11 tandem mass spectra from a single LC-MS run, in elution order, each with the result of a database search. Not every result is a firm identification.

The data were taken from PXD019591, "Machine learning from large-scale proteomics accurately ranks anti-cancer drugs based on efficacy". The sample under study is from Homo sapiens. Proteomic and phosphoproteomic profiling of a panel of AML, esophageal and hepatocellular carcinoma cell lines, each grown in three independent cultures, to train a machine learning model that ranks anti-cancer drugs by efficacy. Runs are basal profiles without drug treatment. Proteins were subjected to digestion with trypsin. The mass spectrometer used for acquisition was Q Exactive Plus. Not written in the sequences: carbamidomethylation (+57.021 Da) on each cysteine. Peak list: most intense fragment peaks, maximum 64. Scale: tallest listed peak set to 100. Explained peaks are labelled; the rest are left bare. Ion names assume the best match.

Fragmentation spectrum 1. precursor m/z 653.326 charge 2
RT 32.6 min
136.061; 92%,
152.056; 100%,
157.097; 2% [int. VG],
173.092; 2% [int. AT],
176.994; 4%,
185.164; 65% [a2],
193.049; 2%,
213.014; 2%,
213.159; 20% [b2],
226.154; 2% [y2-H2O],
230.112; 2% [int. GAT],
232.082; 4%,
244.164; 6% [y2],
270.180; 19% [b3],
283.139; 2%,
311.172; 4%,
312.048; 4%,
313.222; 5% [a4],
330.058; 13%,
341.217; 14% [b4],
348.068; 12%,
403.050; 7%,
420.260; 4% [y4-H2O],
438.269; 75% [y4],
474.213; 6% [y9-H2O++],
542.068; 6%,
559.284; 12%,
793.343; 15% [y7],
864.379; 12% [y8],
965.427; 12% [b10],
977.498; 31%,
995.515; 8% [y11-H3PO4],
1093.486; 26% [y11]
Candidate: LVGATATSS(+79.97)PPPK
Confidence in the match: 75%
Other contenders: LVGATAT(+79.97)SSPPPK (10%); LVGATATS(+79.97)SPPPK (10%)

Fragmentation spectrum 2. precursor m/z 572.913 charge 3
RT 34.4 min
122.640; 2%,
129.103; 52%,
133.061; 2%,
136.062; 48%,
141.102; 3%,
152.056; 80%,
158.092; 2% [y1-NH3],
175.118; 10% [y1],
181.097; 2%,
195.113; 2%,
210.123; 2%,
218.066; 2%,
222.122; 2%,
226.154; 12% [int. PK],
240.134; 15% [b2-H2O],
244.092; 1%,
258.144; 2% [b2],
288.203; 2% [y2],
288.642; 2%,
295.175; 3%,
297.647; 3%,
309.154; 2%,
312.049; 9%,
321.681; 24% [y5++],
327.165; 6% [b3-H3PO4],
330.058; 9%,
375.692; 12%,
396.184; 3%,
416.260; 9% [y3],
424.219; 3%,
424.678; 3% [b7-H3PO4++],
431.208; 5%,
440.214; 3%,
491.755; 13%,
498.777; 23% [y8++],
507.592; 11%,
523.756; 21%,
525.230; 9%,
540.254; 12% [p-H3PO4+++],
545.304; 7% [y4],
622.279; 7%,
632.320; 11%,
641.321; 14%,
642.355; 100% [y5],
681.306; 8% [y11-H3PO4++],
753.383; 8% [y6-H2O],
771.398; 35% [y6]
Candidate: (+42.01)-SKS(+79.97)ES(+79.97)PKEPEQLR
Confidence in the match: 90%
Other contenders: (+42.01)-S(+79.97)KSES(+79.97)PKEPEQLR (10%)
Theoretical neutral mass: 1715.7169 Da; Share of listed intensity explained: 45%; Cleavages seen: 8 of 12; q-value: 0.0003

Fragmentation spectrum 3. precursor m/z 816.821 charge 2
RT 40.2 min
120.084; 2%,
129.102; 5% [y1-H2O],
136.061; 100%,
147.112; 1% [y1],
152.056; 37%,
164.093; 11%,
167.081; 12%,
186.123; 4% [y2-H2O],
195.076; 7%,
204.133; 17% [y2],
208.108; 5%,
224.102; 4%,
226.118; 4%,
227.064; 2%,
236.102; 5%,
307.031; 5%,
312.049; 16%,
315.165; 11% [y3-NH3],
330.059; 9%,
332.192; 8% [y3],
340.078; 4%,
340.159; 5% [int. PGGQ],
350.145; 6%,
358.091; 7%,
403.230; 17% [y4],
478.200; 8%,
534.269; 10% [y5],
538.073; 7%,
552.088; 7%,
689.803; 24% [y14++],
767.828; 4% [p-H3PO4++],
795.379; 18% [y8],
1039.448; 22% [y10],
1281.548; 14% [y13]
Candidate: SS(+79.97)PGGQDEGGFMAQGK
Confidence in the match: 85%
Other contenders: S(+79.97)SPGGQDEGGFMAQGK (15%)
Theoretical neutral mass: 1631.6287 Da; Share of listed intensity explained: 39%; Cleavages seen: 9 of 15

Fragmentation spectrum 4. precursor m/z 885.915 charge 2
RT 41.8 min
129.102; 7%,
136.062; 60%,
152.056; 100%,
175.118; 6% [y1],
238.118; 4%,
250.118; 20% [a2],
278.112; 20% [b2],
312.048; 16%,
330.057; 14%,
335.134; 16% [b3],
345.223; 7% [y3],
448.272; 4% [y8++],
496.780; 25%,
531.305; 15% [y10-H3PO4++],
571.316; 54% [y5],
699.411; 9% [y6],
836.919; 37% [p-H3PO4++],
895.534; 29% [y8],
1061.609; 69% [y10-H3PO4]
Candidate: NYGYNPS(+79.97)PVKPEGLR
Confidence in the match: 99%
Theoretical neutral mass: 1769.8138 Da; Share of listed intensity explained: 56%; Cleavages seen: 7 of 14

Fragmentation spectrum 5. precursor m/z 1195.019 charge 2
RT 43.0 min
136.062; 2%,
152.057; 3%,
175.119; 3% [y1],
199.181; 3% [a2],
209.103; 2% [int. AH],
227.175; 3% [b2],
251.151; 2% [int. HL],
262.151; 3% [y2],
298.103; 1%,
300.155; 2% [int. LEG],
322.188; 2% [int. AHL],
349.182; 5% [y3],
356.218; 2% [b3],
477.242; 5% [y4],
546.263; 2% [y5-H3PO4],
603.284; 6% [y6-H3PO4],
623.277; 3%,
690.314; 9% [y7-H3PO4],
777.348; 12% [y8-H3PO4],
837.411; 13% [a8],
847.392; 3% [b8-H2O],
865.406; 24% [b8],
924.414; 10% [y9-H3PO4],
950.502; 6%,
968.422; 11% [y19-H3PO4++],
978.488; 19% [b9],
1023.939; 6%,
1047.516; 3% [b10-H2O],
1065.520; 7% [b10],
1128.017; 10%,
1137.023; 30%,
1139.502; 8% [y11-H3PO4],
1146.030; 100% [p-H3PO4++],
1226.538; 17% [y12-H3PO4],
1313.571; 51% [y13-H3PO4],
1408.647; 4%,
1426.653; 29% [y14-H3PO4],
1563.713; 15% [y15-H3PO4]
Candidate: LLEGEDAHLSSSQFSSGS(+79.97)QSSR
Confidence in the match: 95%
Theoretical neutral mass: 2388.0231 Da; Share of listed intensity explained: 85%; Cleavages seen: 9 of 21

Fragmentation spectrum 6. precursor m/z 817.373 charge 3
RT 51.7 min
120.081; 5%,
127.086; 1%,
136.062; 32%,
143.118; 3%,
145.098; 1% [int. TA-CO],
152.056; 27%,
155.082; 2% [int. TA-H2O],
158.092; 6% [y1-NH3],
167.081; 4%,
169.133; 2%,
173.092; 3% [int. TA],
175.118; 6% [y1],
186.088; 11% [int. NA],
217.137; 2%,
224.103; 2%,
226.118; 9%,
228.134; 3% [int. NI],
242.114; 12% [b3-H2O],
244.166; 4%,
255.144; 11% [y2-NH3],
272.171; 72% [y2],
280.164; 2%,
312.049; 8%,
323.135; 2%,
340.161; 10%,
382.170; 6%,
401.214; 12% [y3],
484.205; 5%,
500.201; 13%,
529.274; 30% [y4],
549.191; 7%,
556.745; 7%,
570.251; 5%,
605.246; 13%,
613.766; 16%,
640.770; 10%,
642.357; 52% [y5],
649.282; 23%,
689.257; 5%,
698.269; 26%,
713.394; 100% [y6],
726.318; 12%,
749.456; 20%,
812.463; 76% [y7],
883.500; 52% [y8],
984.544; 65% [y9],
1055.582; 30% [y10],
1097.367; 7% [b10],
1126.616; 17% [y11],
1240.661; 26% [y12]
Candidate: ASTAS(+79.97)PCNNNINAATAVALQEPR
Confidence in the match: 80%
Other contenders: AS(+79.97)TASPCNNNINAATAVALQEPR (10%); AST(+79.97)ASPCNNNINAATAVALQEPR (10%)

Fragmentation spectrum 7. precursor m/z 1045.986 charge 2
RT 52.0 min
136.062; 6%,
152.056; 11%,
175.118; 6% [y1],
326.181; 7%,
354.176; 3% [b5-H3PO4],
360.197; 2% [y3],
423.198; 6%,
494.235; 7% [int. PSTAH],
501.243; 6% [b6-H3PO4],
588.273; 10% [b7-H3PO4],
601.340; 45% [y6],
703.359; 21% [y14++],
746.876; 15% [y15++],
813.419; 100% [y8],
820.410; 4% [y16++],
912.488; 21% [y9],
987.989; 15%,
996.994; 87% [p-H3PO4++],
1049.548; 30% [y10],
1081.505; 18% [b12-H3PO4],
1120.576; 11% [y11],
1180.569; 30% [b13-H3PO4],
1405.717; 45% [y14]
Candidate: GS(+79.97)GGLFSPSTAHVPDGALGQR
Confidence in the match: 95%
Theoretical neutral mass: 2089.9582 Da; Share of listed intensity explained: 91%; Cleavages seen: 10 of 20; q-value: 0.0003

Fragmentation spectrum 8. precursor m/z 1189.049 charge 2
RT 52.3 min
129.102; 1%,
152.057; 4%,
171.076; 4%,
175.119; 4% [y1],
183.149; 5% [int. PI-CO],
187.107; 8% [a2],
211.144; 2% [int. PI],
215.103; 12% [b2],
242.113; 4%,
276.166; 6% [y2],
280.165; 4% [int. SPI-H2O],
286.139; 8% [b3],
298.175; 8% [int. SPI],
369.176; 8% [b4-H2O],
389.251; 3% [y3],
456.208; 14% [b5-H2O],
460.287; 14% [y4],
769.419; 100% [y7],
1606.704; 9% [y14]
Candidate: DVATSPISPTENNTT(+79.97)PPDALTR
Confidence in the match: 55%
Other contenders: DVATSPISPT(+79.97)ENNTTPPDALTR (10%); DVATSPISPTENNT(+79.97)TPPDALTR (10%); DVATS(+79.97)PISPTENNTTPPDALTR (5%)

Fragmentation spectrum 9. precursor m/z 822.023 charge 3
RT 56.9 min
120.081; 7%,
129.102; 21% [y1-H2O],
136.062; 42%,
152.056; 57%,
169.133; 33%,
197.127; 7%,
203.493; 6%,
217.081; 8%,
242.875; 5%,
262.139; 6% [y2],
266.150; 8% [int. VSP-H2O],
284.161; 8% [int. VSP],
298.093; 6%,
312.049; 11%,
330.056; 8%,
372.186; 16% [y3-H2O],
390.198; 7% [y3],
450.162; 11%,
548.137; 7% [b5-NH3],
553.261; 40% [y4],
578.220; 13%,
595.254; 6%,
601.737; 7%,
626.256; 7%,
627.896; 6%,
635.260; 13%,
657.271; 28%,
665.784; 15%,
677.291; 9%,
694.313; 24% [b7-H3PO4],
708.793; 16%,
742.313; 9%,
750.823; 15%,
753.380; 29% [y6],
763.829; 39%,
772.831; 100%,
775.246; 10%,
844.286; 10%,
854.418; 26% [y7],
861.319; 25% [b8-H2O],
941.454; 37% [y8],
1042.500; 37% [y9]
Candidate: QGS(+79.97)PDQVSPVSEMTSTSLYQDK
Confidence in the match: 75%
Other contenders: QGSPDQVS(+79.97)PVSEMTSTSLYQDK (10%)

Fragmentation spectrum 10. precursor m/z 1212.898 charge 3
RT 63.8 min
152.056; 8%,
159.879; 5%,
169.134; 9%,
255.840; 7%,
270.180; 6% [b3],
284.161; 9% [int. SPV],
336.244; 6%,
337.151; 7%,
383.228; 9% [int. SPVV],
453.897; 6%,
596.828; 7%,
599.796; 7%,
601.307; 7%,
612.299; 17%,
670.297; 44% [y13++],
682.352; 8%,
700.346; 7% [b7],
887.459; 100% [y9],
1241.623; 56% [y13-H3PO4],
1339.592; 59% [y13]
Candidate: VGLVEDSPSTAGDGDDSPVVSLTVPSTS(+79.97)PPSSSGLSR
Confidence in the match: 50%
Other contenders: VGLVEDSPSTAGDGDDSPVVSLTVPS(+79.97)TSPPSSSGLSR (5%)

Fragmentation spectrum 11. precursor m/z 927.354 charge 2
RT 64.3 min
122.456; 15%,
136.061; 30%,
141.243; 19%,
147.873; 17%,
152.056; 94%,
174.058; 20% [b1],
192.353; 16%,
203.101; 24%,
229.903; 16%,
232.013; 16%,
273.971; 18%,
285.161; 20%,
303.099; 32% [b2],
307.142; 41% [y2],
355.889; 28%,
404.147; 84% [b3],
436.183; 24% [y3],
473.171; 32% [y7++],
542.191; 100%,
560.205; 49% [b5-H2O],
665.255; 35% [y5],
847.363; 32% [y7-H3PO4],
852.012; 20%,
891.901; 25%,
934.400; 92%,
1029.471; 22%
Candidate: (+42.01)-METSSMLSS(+79.97)LNDECK
Confidence in the match: 60%
Other contenders: (+42.01)-METSSMLS(+79.97)SLNDECK (35%)